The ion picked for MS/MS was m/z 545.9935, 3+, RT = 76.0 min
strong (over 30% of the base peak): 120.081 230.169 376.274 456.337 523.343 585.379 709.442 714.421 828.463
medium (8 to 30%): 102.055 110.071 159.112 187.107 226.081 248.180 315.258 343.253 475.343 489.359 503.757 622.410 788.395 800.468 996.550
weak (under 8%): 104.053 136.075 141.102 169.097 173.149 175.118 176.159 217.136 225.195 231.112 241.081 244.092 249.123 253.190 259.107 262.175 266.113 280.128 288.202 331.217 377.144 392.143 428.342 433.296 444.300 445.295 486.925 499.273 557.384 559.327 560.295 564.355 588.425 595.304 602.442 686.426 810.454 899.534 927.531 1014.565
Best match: [TMT6plex]-LLEENVSVFK[TMT6plex] (99%)
Calculated monoisotopic mass: 1634.9649 Da
Error: -3.8 ppm
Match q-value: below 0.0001
Protein: Structural maintenance of chromosomes protein 4 (Smc4, Q8CG47)
Species: Mus musculus
Precursor neutral mass: 1634.959 Da
Stretches of unproven order: none
Marked peaks: {"523.343": "y2", "376.274": "y1", "828.463": "b5", "230.169": "cleaved tag", "585.379": "b3", "714.421": "b4", "456.337": "b2", "120.081": "immonium F", "709.442": "y4", "343.253": "b1", "622.410": "y3", "159.112": "int(VS-CO)", "102.055": "immonium E", "800.468": "a5", "315.258": "a1", "996.550": "b7-H2O", "187.107": "int(VS)", "226.081": "int(EN-H2O)", "686.426": "a4", "169.097": "int(VS-H2O)", "557.384": "a3", "927.531": "b6", "244.092": "int(EN)", "1014.565": "b7", "899.534": "a6", "810.454": "b5-H2O", "428.342": "a2", "262.175": "y2^2"}

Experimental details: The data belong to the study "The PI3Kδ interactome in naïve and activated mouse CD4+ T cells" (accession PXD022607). Material from Mus musculus was analysed. Sample conditions: material: CD4+ T cell blasts; extract: streptavidin affinity purification; mixed: p110δ-AviTag vs control pull-down, unstimulated vs TCR-stimulated. Protease: trypsin. Instrument = Q Exactive Plus; fragmentation = HCD.